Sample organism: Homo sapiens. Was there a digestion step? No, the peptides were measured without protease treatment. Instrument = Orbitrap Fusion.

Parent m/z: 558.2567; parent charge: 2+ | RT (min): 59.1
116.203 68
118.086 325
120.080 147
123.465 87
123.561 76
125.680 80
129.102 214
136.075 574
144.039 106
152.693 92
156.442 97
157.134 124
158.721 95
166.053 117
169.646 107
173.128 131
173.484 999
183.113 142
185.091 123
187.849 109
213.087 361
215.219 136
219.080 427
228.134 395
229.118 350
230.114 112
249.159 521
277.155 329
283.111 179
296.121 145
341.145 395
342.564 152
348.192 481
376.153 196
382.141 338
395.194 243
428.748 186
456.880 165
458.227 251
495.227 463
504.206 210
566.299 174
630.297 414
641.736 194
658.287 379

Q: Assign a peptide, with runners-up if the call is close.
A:
1) YLAM(+15.99)YPDQV 99%

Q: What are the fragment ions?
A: imm. Y (136.075); a2 (249.159); b3 (348.192); b4 (495.227); a5 (630.297); y2-H2O (228.134); internal-PDQ (341.145); b5 (658.287); y2-NH3 (229.118); internal-AM(+15.99)Y (382.141); b2 (277.155); y1 (118.086); y4 (458.227); internal-YPDQ (504.206); internal-YPD (376.153)

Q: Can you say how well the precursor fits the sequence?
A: Using the theoretical m/z of 558.2575, one obtains an error of -1.5 ppm.

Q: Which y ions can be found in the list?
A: y1 and y4.

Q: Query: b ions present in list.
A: b2, b3, b4 and b5.

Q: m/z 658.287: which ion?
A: The ion at m/z 658.287 is b5, corresponding to the first 5 residues (YLAMY), charge 1+.